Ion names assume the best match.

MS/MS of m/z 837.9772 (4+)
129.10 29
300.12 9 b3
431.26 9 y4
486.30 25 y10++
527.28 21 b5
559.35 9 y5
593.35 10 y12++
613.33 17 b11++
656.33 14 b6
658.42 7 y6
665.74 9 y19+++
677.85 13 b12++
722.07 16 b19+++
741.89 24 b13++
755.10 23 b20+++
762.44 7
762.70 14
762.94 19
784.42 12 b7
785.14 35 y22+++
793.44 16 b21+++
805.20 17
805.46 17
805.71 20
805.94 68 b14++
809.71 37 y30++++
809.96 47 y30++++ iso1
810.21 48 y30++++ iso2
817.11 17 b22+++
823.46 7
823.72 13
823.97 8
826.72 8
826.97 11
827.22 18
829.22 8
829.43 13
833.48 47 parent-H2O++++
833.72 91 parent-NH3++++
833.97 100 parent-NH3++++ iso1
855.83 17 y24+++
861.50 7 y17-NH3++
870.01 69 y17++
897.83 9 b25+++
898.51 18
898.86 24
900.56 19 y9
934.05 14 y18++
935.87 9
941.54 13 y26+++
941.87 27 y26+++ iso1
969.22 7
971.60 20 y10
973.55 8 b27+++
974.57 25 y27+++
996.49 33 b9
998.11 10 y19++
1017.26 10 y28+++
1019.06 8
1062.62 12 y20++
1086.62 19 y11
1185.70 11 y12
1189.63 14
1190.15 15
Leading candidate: [Acetyl]-AGEKVEKPDTKEKKPEAKKVDAGGKVKKGNL
Probability correct: 99%
PTMs: acetylation on the N-terminus
Error: +0.6 ppm
Intensity explained: 78%
Bonds covered: 18 of 30
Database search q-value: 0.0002
From protein: Large ribosomal subunit protein eL6 (RPL6, Q02878)
Protein positions: 2-32
Measured neutral mass: 3347.880 Da

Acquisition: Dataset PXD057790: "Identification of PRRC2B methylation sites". Species: Homo sapiens. Conditions of this sample: strain: HEK 293T; extract: chymotrypsin digest. Proteins were cut into peptides with chymotrypsin. Instrument: Q Exactive; fragmentation: HCD.